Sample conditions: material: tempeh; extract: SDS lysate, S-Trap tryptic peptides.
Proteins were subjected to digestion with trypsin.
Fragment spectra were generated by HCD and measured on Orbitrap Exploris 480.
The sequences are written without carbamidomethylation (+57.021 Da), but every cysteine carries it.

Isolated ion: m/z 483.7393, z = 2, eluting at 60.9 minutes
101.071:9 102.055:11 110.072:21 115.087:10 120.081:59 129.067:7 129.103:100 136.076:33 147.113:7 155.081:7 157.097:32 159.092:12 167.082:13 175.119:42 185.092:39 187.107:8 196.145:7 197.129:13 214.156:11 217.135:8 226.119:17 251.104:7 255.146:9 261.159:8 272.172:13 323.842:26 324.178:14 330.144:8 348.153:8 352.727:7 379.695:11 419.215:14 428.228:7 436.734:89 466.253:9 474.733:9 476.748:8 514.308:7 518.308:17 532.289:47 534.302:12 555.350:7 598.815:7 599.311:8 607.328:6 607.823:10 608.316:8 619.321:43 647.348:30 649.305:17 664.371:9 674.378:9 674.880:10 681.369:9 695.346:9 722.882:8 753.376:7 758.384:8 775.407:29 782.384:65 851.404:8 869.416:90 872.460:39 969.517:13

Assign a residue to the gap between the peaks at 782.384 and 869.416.
The spacing comes out at 87.032. That corresponds to serine (S), residue mass 87.032.

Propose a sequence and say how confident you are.
PSYSPYPR
Confidence: 99%

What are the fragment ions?
136.08: imm. Y, 157.10: a2, 167.08: b2-H2O, 175.12: y1, 185.09: b2, 255.15: y2-NH3, 272.17: y2, 330.14: b3-H2O, 348.15: b3, 474.73: p-H2O++, 532.29: y4, 619.32: y5, 782.38: y6, 851.40: y7-H2O, 869.42: y7